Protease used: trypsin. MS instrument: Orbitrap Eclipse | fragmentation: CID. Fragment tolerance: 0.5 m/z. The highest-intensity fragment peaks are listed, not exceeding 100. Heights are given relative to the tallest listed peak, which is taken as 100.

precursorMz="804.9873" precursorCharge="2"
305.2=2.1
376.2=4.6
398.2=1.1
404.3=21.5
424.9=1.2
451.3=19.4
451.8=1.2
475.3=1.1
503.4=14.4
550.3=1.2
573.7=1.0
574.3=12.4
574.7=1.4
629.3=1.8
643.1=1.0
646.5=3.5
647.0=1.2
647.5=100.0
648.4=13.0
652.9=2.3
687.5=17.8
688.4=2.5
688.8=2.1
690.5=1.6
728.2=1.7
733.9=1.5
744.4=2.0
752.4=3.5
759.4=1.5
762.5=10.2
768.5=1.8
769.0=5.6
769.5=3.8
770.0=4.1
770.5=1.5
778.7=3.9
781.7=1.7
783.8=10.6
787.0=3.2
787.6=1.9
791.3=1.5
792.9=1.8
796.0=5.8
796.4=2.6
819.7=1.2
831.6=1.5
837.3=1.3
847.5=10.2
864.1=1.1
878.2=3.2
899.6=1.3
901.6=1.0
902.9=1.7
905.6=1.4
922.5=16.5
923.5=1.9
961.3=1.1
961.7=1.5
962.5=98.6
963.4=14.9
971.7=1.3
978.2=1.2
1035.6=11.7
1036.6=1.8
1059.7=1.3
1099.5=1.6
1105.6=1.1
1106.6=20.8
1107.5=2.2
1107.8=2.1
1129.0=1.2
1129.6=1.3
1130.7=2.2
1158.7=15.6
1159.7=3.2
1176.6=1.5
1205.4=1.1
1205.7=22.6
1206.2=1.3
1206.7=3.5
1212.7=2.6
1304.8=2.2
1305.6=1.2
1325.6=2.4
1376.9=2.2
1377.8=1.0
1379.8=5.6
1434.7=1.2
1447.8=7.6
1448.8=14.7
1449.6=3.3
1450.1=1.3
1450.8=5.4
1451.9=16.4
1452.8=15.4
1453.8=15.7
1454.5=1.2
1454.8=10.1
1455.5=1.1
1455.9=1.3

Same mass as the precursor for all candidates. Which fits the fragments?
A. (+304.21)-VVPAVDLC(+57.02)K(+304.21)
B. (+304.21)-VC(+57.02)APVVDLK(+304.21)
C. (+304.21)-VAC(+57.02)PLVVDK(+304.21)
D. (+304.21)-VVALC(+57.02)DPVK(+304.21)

Best fit: D
Series b and y, matched ions: 7 for A, 6 for B, 5 for C and 16 for D.

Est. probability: 99%
Peak assignments:
mz,ion
451.3,y1
647.5,y3
762.5,y4
922.5,y5
1035.6,y6
1106.6,y7
1205.7,y8
404.3,b1
503.4,b2
574.3,b3
687.5,b4
847.5,b5
962.5,b6
1158.7,b8
744.4,y4-H2O
376.2,a1
1130.7,a8
796.0,prec-H2O++
648.4,y3 isotope
688.4,b4 isotope
923.5,y5 isotope
963.4,b6 isotope
1036.6,y6 isotope
1107.5,y7 isotope
1159.7,b8 isotope